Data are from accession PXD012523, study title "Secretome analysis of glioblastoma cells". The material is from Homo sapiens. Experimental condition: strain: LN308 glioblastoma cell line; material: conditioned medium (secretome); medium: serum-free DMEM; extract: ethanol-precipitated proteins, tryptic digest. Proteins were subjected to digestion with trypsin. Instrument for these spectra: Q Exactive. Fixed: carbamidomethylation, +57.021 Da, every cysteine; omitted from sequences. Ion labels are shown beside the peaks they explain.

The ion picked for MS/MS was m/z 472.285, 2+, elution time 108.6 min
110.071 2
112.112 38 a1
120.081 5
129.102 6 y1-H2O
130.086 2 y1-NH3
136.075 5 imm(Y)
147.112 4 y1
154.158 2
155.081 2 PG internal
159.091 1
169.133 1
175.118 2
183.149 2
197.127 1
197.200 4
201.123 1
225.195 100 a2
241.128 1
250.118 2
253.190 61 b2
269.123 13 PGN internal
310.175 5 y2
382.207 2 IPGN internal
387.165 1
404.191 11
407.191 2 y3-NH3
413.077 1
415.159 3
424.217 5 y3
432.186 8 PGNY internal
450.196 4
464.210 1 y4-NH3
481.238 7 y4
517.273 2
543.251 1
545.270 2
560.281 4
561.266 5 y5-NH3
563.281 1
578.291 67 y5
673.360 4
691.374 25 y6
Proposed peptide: [+26.0157]-LLIPGNYK
Confidence: fairly high, 85%
Calculated monoisotopic mass: 942.5539 Da
Intensity explained: 86%
Protein's organism: Homo sapiens
Measured neutral mass: 942.555 Da
Order taken from the database: L1-L2